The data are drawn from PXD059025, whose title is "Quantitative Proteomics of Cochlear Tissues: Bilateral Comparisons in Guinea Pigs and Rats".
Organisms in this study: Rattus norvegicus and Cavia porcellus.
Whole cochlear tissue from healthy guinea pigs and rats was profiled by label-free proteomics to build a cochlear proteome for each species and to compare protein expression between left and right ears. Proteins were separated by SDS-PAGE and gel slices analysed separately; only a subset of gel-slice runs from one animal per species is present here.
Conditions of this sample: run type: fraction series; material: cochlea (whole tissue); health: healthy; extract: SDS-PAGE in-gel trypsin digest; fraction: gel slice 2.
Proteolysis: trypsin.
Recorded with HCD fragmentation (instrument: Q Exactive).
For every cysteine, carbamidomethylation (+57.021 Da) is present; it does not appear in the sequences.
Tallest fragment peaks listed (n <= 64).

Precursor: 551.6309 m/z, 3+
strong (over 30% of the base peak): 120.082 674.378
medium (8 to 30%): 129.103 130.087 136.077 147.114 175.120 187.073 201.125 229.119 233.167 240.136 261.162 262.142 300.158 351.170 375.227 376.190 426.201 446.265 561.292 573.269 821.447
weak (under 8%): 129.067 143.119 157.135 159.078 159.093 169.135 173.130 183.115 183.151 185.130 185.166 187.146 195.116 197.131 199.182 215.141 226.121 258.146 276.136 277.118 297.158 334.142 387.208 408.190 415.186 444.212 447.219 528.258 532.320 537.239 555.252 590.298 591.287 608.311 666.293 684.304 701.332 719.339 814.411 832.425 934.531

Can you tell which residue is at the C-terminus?
Lysine, symbol K.

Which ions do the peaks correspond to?
147.114 is y1; 262.142 is y2; 375.227 is y3; 446.265 is y4; 561.292 is y5; 674.378 is y6; 821.447 is y7; 934.531 is y8; 258.146 is b2; 444.212 is b4; 591.287 is b5; 719.339 is b6; 832.425 is b7; 129.103 is y1-H2O; 130.087 is y1-NH3; 240.136 is b2-H2O; 297.158 is b3-H2O; 426.201 is b4-H2O; 573.269 is b5-H2O; 701.332 is b6-H2O; 351.170 is b6-H2O++; 814.411 is b7-H2O; 157.135 is internal AL-CO; 159.078 is internal GE-CO; 185.130 is internal AL; 187.073 is internal GE; 201.125 is internal LD-CO; 229.119 is internal LD; 233.167 is internal LF-CO; 261.162 is internal LF; 276.136 is internal FQ; 277.118 is internal EF; 300.158 is internal LDA; 334.142 is internal GEF; 376.190 is internal FLD; 415.186 is internal DALD; 120.082 is immonium F

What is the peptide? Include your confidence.
1) EKGEFQLFLDALDK - 99%

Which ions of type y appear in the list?
y1, y2, y3, y4, y5, y6, y7 and y8.

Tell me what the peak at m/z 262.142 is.
Peak at m/z 262.142, assigned y2: the last 2 residues (DK), charge 1+.

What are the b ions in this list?
b2, b4, b5, b6 and b7.